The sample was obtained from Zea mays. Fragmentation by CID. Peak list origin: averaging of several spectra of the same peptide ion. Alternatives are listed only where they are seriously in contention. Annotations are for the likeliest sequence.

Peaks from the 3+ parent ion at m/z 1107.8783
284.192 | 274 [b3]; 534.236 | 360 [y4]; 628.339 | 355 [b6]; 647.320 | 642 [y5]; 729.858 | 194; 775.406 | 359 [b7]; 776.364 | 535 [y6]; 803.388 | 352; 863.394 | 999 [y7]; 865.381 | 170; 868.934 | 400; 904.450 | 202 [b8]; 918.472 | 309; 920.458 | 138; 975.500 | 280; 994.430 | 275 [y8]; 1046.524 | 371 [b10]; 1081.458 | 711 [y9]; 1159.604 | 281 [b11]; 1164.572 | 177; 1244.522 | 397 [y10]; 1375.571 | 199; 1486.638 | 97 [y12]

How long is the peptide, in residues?
Residues: 29.

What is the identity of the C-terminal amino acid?
Arginine (R)

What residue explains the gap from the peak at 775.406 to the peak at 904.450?
Spacing 129.044 -> glutamate (E), residue mass 129.043.

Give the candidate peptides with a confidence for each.
#1 GILVNMFEAAIETSFLVLEYSMSELMNNR 99%

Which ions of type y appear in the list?
y4, y5, y6, y7, y8, y9, y10 and y12.

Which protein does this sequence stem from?
3-hydroxyindolin-2-one monooxygenase (CYP71C1, Q43250), residues 319 to 347.